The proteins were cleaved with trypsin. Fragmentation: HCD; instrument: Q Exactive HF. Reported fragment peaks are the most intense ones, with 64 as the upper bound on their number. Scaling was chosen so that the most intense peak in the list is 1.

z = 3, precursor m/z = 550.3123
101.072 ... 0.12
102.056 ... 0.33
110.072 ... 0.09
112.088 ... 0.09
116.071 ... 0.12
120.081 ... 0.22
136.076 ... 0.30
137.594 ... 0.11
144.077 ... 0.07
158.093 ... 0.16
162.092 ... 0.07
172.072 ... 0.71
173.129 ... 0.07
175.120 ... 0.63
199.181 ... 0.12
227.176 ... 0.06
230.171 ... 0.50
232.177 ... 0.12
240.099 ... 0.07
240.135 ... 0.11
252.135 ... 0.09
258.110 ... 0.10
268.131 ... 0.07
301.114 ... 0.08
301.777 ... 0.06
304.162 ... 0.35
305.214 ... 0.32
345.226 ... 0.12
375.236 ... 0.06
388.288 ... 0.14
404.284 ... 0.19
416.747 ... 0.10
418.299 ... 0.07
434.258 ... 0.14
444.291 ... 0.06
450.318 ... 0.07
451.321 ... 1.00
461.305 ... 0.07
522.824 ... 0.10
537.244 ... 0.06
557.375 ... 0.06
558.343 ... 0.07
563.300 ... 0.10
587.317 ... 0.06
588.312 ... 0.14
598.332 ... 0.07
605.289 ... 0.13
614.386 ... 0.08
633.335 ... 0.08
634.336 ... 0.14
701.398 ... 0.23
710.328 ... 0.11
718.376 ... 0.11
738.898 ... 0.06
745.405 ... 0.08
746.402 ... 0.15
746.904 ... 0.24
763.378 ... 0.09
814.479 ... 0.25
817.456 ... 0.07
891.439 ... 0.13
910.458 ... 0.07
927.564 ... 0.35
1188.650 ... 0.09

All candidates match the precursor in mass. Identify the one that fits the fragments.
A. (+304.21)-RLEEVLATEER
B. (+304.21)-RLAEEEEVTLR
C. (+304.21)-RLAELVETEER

Option A. The matched b and y ions number 7 for A, 2 for B and 4 for C.

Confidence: very strong, 99%
Marked peaks:
- y1, 175.120
- y2, 304.162
- y5, 605.289
- y6, 718.376
- b4++, 416.747
- b6++, 522.824
- b7++, 558.343
- y1-NH3, 158.093
- b2-NH3, 557.375
- b4-H2O, 814.479
- immonium E, 102.056
- immonium R-NH3, 112.088
- whole tag, 305.214